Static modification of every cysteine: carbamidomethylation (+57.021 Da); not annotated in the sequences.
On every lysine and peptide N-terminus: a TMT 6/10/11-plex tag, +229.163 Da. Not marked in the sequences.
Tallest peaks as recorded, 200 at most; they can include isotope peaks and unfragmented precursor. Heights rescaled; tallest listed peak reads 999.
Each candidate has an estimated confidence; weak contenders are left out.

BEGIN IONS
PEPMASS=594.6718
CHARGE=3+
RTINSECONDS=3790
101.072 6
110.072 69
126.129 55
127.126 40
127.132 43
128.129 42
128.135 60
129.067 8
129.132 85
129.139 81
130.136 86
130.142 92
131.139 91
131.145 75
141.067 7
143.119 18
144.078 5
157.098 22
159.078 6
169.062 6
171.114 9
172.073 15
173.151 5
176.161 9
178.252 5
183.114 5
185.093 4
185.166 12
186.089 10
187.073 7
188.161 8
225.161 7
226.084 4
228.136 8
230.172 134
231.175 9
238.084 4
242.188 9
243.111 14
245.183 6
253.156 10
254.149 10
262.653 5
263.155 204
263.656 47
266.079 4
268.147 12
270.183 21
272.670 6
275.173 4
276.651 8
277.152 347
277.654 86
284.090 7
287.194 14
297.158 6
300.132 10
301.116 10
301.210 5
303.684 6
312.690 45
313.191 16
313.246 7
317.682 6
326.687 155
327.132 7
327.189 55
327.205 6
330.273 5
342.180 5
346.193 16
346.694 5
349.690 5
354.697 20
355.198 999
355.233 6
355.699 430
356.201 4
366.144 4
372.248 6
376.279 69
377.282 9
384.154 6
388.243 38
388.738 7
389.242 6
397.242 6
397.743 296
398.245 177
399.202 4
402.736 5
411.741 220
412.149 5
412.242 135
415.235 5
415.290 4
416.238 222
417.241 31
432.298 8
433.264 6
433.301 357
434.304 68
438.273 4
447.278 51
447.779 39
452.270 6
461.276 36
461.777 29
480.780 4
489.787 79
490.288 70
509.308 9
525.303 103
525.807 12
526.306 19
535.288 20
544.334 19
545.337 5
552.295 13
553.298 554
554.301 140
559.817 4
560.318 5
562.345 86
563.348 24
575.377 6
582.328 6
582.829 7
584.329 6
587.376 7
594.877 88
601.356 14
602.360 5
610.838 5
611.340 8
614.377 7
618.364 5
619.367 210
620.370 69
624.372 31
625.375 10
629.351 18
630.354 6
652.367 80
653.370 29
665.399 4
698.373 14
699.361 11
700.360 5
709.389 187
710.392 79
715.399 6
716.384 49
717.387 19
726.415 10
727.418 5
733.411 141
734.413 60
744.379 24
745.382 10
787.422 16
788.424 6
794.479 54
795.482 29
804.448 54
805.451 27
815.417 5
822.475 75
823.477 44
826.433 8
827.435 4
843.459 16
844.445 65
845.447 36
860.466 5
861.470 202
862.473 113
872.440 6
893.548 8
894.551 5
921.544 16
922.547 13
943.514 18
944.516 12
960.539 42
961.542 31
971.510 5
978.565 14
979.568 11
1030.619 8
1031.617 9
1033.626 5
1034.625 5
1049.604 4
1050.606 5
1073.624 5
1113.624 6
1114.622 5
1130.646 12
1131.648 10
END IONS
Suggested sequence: GEHVGLVGANGEGK
Match probability: 99%
Lower-ranked matches: nothing close
Calculated mass: 1780.9837 Da; Explained intensity: 84%; Bond coverage: 13 of 13; Residues the ladder does not order: none
Peak identities: b5 2+ = 355.20; b3 = 553.30; b5 2+ isotope = 355.70; y2 = 433.30; b3 2+ = 277.15; b2 = 416.24; b6 2+ = 411.74; y4 = 619.37; y7 = 861.47; b5 = 709.39; b4 2+ = 326.69; y5 = 733.41; b3 isotope = 554.30; b6 2+ isotope = 412.24; cleaved tag = 230.17; y7 isotope = 862.47; b9 2+ = 525.30; reporter ion = 130.14; reporter ion = 131.14; y3 = 562.35; reporter ion = 130.14; b3 2+ isotope = 277.65; reporter ion = 129.13; reporter ion = 129.14; b4 = 652.37; b8 2+ = 489.79; b5 isotope = 710.39; b6 = 822.48; reporter ion = 131.15; b8 2+ isotope = 490.29; immonium H = 110.07; y1 = 376.28; y4 isotope = 620.37; y2 isotope = 434.30; y7-NH3 = 844.45; y5 isotope = 734.41; reporter ion = 128.14; reporter ion = 126.13; b4 2+ isotope = 327.19; a6 = 794.48; y6 = 804.45; y5-NH3 = 716.38; b6 isotope = 823.48; reporter ion = 127.13; reporter ion = 128.13; y8 = 960.54; reporter ion = 127.13; a2 = 388.24; y7-NH3 isotope = 845.45; b7 2+ = 461.28; a4 = 624.37; b2 isotope = 417.24; y8 isotope = 961.54; b7 2+ isotope = 461.78; a6 isotope = 795.48; b4 isotope = 653.37; y6 isotope = 805.45; y3 isotope = 563.35; internal VG = 157.10; internal VGL = 270.18; b3-H2O = 535.29; y5-NH3 isotope = 717.39; y3-H2O = 544.33; internal GL-CO = 143.12; y8-NH3 = 943.51; b7 = 921.54; y7-H2O = 843.46; y6-NH3 = 787.42; b5-H2O 2+ = 346.19; internal NG = 172.07; internal GAN = 243.11; b8 = 978.57; y4-H2O = 601.36; b1 = 287.19; b7 isotope = 922.55; y10 = 1130.65; b3-H2O 2+ = 268.15; b9 2+ isotope = 525.81; y8-NH3 isotope = 944.52; b8 isotope = 979.57; internal GANG = 300.13; y10 isotope = 1131.65; internal NGE = 301.12; internal AN = 186.09; a4 isotope = 625.38; y1 isotope = 377.28; internal GL = 171.11; cleaved tag isotope = 231.18; a7 = 893.55; internal GA = 129.07; b11 2+ isotope = 611.34; internal VGA = 228.14; b10 2+ isotope = 582.83; internal GE = 187.07; b4-H2O 2+ = 317.68; internal GE-H2O = 169.06; y6-NH3 isotope = 788.42; b7-H2O 2+ = 452.27; b10 2+ = 582.33; y5-H2O = 715.40; y10-NH3 = 1113.62; internal GE-CO = 159.08; internal GLVG = 327.21; internal GA-CO = 101.07; y3-H2O 2+ = 272.67; y9 = 1073.62; y10-NH3 isotope = 1114.62; internal VGAN = 342.18; y4-H2O isotope = 602.36; b11 2+ = 610.84; internal NG-CO = 144.08; b9 isotope = 1050.61; a7 isotope = 894.55; y3-H2O isotope = 545.34; b5-H2O 2+ isotope = 346.69; b5 2+ 2nd isotope = 356.20; y2-H2O = 415.29; b9 = 1049.60

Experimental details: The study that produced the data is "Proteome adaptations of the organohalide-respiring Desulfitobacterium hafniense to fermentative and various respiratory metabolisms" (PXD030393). Sampled organism(s): Desulfitobacterium hafniense DCB-2. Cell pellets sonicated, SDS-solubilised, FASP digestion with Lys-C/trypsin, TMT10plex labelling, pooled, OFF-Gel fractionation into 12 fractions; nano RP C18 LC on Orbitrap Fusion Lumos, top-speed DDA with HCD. Experimental condition: strain: DCB-2; material: cells; extract: OFF-Gel peptide fraction; fraction: 05. Digestion protease: trypsin. The fragmentation method was HCD, and the measurements were made on Orbitrap Fusion Lumos.